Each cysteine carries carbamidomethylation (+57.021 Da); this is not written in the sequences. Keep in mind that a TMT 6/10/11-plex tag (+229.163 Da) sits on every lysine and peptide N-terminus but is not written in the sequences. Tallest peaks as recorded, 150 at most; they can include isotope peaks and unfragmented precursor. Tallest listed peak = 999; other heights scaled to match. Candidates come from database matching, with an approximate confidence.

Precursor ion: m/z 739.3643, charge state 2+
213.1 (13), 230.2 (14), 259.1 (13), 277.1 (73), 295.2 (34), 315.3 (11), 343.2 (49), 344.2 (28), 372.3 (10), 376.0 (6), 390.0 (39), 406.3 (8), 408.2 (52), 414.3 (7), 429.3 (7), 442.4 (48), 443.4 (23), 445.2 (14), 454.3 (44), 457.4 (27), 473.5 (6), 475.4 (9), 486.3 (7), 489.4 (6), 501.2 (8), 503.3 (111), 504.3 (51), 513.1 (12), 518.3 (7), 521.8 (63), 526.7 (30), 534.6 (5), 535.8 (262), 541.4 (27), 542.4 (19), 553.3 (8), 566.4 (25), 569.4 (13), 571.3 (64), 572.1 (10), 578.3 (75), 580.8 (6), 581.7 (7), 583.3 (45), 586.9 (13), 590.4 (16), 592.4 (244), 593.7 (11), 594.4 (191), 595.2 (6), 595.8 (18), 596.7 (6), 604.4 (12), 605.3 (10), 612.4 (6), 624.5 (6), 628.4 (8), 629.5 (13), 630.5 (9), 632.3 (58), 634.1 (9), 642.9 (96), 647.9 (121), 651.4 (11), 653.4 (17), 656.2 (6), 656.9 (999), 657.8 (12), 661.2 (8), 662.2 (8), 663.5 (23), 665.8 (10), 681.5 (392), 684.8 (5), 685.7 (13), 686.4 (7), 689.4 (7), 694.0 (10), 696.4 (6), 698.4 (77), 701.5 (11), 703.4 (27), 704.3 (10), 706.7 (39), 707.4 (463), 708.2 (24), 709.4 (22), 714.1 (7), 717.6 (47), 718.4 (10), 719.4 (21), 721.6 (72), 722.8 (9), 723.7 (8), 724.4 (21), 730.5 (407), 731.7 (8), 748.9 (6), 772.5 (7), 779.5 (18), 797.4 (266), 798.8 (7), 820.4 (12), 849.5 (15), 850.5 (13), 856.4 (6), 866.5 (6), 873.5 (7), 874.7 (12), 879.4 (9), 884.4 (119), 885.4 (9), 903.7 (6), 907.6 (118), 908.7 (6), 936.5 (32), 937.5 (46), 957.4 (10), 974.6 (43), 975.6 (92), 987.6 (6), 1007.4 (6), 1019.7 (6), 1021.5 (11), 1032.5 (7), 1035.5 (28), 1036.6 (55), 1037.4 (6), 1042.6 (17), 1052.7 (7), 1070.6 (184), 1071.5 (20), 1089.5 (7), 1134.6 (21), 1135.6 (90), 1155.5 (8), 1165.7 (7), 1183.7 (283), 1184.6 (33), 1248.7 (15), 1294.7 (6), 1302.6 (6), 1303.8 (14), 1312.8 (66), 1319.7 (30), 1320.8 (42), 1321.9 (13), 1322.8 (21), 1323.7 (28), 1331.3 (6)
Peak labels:
mz,ion
277.1,y2-H2O
295.2,y2
408.2,y3
457.4,b2
535.8,b7++
566.4,a3
571.3,y4
572.1,y4 isotope
592.4,b8++
594.4,b3
595.2,b3 isotope
647.9,b9-H2O++
656.9,b9++
663.5,b4-H2O
681.5,b4
730.5,p-H2O++
797.4,y6
884.4,y7
885.4,y7 isotope
907.6,b6
908.7,b6 isotope
1070.6,b7
1071.5,b7 isotope
1134.6,y9
1183.7,b8
1184.6,b8 isotope
1312.8,b9
ID: NLHSPEYLEM[Oxidation] (0.99)
Formula: C62[13C]4H101N14[15N]O21S
Matched intensity: 58%
Bonds covered: 8 of 9
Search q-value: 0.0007
Source protein: Ubiquitin-protein ligase E3A (UBE3A, Q05086)
Residues: 295-304
Species: Homo sapiens
Order taken from the database: P5-E6

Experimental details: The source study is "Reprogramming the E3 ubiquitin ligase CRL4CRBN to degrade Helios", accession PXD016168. The sample was taken from Homo sapiens. The sample: run type: fraction series; strain: Jurkat; material: cells; health: T-cell acute lymphoblastic leukemia cell line; time: 4 hours; tmt channels: vehicle (DMSO) x3, ALV1 1 µM, ALV2 1 µM; fraction: 15. The protease used was trypsin. Spectra were recorded on Orbitrap Fusion Lumos using CID fragmentation. Fragment tolerance: 0.5 m/z.